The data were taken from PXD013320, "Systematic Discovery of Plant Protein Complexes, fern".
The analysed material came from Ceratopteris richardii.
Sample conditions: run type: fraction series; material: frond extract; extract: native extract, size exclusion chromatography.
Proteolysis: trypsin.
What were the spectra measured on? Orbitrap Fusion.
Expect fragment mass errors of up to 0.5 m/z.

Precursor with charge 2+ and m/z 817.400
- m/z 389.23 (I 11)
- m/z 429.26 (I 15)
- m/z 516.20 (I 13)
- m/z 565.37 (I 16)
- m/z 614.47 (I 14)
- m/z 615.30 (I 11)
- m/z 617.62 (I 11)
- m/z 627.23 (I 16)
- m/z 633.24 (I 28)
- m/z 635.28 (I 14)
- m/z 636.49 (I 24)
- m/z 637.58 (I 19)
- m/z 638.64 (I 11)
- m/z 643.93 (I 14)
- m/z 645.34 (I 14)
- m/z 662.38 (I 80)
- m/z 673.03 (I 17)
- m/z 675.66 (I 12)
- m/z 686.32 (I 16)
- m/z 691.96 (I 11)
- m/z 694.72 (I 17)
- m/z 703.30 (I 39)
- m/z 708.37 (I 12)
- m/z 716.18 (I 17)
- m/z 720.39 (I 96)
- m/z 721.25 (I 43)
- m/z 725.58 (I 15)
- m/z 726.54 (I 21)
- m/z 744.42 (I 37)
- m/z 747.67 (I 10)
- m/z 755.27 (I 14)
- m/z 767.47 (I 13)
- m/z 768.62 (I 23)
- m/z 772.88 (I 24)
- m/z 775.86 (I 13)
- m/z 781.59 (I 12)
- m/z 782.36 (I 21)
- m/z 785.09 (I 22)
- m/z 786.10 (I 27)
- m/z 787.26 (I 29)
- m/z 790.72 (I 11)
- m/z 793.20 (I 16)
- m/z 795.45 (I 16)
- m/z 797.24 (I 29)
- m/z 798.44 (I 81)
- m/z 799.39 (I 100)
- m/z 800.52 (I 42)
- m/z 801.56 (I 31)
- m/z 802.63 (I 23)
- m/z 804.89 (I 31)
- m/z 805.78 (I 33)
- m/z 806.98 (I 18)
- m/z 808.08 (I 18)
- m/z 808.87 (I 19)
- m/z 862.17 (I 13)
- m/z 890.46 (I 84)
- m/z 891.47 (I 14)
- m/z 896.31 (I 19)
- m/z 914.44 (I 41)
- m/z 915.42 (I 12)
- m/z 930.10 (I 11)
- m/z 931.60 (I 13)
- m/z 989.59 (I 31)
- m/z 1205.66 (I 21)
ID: VEAESEVAVSEDITR
Confidence in the match: almost certain
Monoisotopic mass: 1632.7843 Da
Matched intensity: 32%
Protein: Glucosidase 2 subunit beta (KP509_24G026500, A0A8T2RTA0)
Protein positions: 234-248
Observed mass: 1632.785 Da
Order not shown by the fragments: V1-E2, A3-E4, A8-V9, E11-D12, I13-R15
Ions assigned: y3 389.23, b4 429.26, b5 516.20, b6-H2O 627.23, y5 633.24, b6 645.34, y13++ 703.30, y6 720.39, y6 iso1 721.25, b7 744.42, y8 890.46, y8 iso1 891.47, b9 914.44, b9 iso1 915.42, y9 989.59, y11 1205.66